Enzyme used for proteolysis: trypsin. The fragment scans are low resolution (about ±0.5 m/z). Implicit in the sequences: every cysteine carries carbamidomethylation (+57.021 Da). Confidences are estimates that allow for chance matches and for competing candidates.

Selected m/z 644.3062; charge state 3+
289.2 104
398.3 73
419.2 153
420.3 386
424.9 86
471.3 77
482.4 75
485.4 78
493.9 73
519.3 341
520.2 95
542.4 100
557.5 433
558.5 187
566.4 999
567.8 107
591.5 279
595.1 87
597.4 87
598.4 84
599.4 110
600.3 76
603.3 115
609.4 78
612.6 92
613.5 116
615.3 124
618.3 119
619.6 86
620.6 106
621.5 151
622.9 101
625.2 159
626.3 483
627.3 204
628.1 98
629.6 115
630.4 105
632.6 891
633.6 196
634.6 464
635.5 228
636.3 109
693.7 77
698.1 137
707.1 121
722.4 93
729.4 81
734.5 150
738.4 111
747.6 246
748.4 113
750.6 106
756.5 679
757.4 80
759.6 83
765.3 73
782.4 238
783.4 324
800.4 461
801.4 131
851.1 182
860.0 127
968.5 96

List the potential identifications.
VLNSGGSGGAPADNSQVMNR
Certainty: very strong

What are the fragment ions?
289.2: y2
420.3: y3
519.3: y4
734.5: y6
424.9: y7 2+
482.4: y8 2+
566.4: y10 2+
759.6: y16 2+
860.0: y18 2+
471.3: b5
615.3: b7
729.4: b9
800.4: b10
968.5: b12
542.4: b13 2+
599.4: b14 2+
707.1: b16 2+
756.5: b17 2+
520.2: y4 13C
801.4: b10 13C

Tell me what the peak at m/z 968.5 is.
m/z 968.5 is identified as b12, representing the first 12 residues (VLNSGGSGGAPA), charge 1+.

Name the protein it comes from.
Elongation factor 1-beta (CGI_10001659, K1Q1K8), residues 73 to 92; it is shared, with other genes numbering 1.

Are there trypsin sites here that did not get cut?
The peptide contains none.

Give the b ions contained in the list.
b5, b7, b9, b10, b12, b13, b14, b16 and b17.